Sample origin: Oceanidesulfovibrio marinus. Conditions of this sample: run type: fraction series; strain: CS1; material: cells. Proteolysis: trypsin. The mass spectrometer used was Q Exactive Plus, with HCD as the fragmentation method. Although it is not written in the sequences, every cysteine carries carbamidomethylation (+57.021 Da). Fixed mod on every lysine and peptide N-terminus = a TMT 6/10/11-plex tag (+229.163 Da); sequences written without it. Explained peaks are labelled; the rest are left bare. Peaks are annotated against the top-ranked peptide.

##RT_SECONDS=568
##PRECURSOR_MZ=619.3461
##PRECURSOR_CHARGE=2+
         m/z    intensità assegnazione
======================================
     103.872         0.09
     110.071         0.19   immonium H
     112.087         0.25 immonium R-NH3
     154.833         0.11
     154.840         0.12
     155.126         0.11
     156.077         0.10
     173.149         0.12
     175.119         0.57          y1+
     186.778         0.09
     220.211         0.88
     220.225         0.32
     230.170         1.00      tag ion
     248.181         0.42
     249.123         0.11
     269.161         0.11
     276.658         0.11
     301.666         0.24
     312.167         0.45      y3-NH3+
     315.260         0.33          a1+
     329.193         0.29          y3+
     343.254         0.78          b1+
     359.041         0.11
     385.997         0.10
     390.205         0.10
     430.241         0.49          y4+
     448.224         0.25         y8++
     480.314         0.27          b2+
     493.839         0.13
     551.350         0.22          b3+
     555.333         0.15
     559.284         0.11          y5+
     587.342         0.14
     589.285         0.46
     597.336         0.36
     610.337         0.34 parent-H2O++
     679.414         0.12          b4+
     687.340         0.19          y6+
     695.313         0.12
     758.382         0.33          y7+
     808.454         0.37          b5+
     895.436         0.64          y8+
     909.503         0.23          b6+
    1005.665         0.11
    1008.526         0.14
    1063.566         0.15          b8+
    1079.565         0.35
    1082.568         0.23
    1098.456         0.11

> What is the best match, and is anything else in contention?
LHAQETPGR
Certainty: 99%
Other possibilities: -

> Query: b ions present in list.
b1, b2, b3, b4, b5, b6 and b8.